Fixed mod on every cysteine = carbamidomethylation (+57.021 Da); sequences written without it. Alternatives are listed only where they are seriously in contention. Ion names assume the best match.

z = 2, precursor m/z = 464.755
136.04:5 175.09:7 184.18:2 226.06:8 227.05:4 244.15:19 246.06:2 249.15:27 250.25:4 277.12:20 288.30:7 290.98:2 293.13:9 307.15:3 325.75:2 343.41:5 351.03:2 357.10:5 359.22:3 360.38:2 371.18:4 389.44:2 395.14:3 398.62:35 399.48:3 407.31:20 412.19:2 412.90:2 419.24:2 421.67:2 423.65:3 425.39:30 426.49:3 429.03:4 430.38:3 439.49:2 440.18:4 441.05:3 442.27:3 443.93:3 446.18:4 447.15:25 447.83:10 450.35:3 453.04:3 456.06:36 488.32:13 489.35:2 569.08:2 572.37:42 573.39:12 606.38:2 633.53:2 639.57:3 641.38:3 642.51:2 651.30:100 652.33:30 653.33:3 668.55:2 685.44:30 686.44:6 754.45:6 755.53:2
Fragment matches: 175.09: y1 +R | 288.30: y2 +L | 425.39: y3 +H | 572.37: y4 +F | 685.44: y5 +L | 244.15: b2 +DQ | 641.38: b5 +LFH | 754.45: b6 +L | 226.06: b2-H2O | 407.31: y3-H2O or y6++ | 456.06: precursor-H2O++ | 426.49: y3 M+1 | 573.39: y4 M+1 | 686.44: y5 M+1 | 755.53: b6 M+1
Potential peptides:
1. DQLFHLR	99%
Modified residues: none | Calculated mass: 927.4926 Da | Matched intensity: 37% | Backbone bonds with an ion: 5 of 6 | Protein: Uncharacterized protein (Tb07.22O10.840, Q57XL0) | Protein positions: 327-333 | Species: Trypanosoma brucei | Observed mass: 927.495 Da | Residues the ladder does not order: D1-Q2

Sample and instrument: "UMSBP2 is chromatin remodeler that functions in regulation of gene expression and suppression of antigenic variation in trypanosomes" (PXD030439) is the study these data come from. The sample was sourced from Trypanosoma brucei. Conditions of this sample: material: cell lysate; treatment: affinity pull-down with TbUMSBP2 bait; extract: high-salt eluate, SDS-PAGE gel band, tryptic digest. The proteins had been digested by trypsin. Instrument = LTQ Orbitrap; fragmentation = CID. MS2 resolution: low (0.5 m/z tolerance).